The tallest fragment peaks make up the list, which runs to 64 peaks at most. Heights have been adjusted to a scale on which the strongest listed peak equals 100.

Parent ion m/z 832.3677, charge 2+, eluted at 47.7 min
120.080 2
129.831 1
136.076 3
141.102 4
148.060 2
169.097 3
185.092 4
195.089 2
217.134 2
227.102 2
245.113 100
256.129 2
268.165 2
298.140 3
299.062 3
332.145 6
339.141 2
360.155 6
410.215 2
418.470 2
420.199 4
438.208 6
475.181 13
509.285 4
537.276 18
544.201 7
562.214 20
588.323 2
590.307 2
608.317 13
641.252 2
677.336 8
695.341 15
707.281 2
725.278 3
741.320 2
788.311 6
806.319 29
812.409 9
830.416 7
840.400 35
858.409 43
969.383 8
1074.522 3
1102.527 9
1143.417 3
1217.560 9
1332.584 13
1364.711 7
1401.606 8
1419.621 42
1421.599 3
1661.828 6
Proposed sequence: HGGSVVASYPFDDSPE (0.99)
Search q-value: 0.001 | From protein: Carboxypeptidase D (CPD, O75976) | Residues: 257-272
Labelled peaks: 245.113 = y2 | 858.409 = b9 | 1419.621 = b14 | 840.400 = b9-18 | 806.319 = y7 | 562.214 = internal-PFDDS | 537.276 = b6 | 695.341 = b8 | 608.317 = b7 | 475.181 = internal-PFDD | 1332.584 = b13 | 1102.527 = b11 | 1217.560 = b12 | 1401.606 = b14-18 | 969.383 = y8 | 677.336 = b8-18 | 830.416 = a9 | 788.311 = y7-18 | 360.155 = internal-PFD | 332.145 = y3 | 438.208 = b5 | 420.199 = b5-18 | 185.092 = internal-SP | 509.285 = a6 | 136.076 = Y immonium | 120.080 = F immonium | 410.215 = a5 | 590.307 = b7-18 | 195.089 = b2 | 339.141 = b4 | 227.102 = y2-18 | 148.060 = y1

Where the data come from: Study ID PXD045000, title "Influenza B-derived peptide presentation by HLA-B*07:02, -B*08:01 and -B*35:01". Taxonomy: Homo sapiens. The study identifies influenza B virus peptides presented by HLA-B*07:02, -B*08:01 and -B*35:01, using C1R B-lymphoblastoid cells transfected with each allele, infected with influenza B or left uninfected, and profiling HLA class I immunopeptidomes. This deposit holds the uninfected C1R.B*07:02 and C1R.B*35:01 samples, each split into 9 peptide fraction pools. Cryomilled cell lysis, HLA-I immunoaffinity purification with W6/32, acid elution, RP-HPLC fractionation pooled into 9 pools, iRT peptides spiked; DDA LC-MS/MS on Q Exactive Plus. Experimental condition: strain: C1R.B*07:02; material: B-lymphoblastoid cells; genotype: transfected with HLA-B*07:02; treatment: uninfected; extract: HLA class I peptides immunopurified with W6/32 antibody; fraction: pool 7. Digestion enzyme: none used.